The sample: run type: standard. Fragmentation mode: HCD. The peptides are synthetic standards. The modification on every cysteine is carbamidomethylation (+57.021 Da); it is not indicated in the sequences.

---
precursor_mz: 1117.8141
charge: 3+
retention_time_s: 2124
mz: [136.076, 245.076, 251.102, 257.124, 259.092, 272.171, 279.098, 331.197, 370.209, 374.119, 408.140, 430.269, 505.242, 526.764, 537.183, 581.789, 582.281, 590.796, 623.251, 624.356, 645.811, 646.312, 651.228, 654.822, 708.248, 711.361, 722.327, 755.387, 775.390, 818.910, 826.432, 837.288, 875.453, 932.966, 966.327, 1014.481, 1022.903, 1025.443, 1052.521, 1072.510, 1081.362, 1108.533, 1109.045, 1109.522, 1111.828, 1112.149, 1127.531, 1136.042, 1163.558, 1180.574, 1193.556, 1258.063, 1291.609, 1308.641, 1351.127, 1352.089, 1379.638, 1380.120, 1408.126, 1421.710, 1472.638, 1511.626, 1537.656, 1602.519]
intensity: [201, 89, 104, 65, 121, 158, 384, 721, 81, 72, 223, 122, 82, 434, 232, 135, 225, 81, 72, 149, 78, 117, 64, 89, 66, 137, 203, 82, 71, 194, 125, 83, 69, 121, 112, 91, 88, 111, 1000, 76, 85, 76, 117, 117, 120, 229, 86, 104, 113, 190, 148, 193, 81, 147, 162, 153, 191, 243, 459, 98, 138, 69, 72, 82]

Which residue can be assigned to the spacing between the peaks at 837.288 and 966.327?
The step is 129.039; glutamate (E) has residue mass 129.043 and matches it.

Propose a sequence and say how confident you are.
YDEEGGGEEDQDYDLSQLQQPEAMGHVPSK (near certain, 99%)

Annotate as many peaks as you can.
1052.52 y10; 331.20 y3; 1408.13 y26 2+; 526.76 y10 2+; 279.10 b2; 537.18 b4; 1112.15 parent-NH3 3+; 582.28 y11-NH3 2+; 408.14 b3; 136.08 imm Y; 818.91 y15 2+; 1258.06 y22 2+; 1379.64 y25 2+; 1180.57 y11; 1351.13 y24 2+; 624.36 y6; 1193.56 y21 2+; 1308.64 y12; 1472.64 y27 2+; 711.36 y13 2+; 581.79 y11-H2O 2+; 826.43 y8; 430.27 y4; 259.09 internal EE; 932.97 y17 2+; 646.31 y12-NH3 2+; 1163.56 y11-NH3; 966.33 b9; 1136.04 y20 2+; 251.10 a2; 1421.71 y13; 1014.48 y18 2+; 245.08 internal DE; 654.82 y12 2+; 1127.53 y20-NH3 2+; 1081.36 b10; 837.29 b8; 755.39 y7; 1602.52 b14; 370.21 internal QLQ; 1291.61 y12-NH3; 590.80 y11 2+; 645.81 y12-H2O 2+; 374.12 internal DEE; 775.39 y14 2+; 875.45 y16 2+; 708.25 b7; 257.12 internal QQ; 651.23 b6

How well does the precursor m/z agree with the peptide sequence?
With a calculated m/z of 1117.8125, the error comes to +1.4 ppm.

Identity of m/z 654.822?
The peak at m/z 654.822 belongs to y12 2+, i.e. the last 12 residues (QQPEAMGHVPSK), charge 2+.

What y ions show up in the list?
y3, y4, y6, y7, y8, y10, y11, y12, y13, y14, y15, y16, y17, y18, y20, y21, y22, y24, y25, y26 and y27.